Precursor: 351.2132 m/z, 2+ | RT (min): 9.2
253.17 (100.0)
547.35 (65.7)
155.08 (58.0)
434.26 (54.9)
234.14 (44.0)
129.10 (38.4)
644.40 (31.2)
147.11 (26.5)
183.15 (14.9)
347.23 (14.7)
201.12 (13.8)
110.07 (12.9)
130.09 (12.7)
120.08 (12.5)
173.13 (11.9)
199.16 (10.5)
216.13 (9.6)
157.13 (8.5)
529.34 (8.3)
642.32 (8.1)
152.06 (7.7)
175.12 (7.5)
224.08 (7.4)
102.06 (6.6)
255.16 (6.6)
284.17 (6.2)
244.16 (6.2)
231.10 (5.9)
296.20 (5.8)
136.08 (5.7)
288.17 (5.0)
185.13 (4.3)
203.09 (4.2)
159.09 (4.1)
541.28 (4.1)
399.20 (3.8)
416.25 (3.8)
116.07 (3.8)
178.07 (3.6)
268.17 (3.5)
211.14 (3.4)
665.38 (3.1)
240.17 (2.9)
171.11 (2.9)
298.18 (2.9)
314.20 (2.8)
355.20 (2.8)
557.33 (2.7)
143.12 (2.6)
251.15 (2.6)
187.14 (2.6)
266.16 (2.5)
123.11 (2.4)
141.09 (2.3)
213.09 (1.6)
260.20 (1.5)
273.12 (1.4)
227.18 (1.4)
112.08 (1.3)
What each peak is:
| m/z | ion |
|---|---|
| 129.10 | y1-18 |
| 130.09 | y1-17 |
| 147.11 | y1 |
| 155.08 | b2 |
| 201.12 | internal LS |
| 211.14 | internal PL |
| 216.13 | y2-18 |
| 234.14 | y2 |
| 240.17 | a3 |
| 268.17 | b3 |
| 298.18 | internal PLS |
| 347.23 | y3 |
| 355.20 | b4 |
| 416.25 | y4-18 |
| 434.26 | y4 |
| 529.34 | y5-18 |
| 547.35 | y5 |
| 644.40 | y6 |
Top hit: GPLSLSK
Chance of being right: 99%
Alternative assignments: n/a
Modifications: none
Molecular formula: C31H56N8O10
Calculated mass: 700.4119 Da
Matched intensity: 56%
Backbone bonds with an ion: 6 of 6
Order not shown by the fragments: none

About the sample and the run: The proteins were cleaved with trypsin.